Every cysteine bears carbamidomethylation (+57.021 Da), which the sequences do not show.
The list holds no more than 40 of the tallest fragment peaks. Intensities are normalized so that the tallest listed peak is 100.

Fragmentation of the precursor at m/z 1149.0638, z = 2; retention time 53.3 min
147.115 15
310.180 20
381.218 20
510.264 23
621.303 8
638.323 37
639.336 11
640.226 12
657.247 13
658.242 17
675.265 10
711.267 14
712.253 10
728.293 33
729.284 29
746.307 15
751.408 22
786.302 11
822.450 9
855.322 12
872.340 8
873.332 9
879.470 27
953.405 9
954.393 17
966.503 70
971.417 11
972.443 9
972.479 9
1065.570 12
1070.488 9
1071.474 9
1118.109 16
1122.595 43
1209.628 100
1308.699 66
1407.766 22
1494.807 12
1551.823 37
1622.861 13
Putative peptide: ETTDNNAGSVVSGVSGAIQEAYK (firm)
Modifications: none; Chemical formula: C95H153N27O39; Calculated monoisotopic mass: 2296.0819 Da; Precursor mass error: +13.6 ppm; Share of listed intensity explained: 83%; Bonds covered: 17 of 22; Neutral mass: 2296.113 Da
Marked peaks: 147.115 (y1), 310.180 (y2), 381.218 (y3), 510.264 (y4), 638.323 (y5), 658.242 (b6-NH3), 675.265 (b6), 728.293 (b7-H2O), 729.284 (b7-NH3), 746.307 (b7), 751.408 (y6), 786.302 (b8-NH3), 822.450 (y7), 873.332 (b9-NH3), 879.470 (y8), 966.503 (y9), 971.417 (b10-H2O), 1065.570 (y10), 1070.488 (b11-H2O), 1071.474 (b11-NH3), 1122.595 (y11), 1209.628 (y12), 1308.699 (y13), 1407.766 (y14), 1494.807 (y15), 1551.823 (y16), 1622.861 (y17)

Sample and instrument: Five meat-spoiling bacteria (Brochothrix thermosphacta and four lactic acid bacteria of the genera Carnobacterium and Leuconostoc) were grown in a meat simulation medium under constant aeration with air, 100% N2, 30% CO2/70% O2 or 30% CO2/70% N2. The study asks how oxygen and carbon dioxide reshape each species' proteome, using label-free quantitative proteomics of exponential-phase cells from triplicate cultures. Enzyme used for proteolysis: trypsin. Instrument: Q Exactive HF-X; fragmentation: HCD.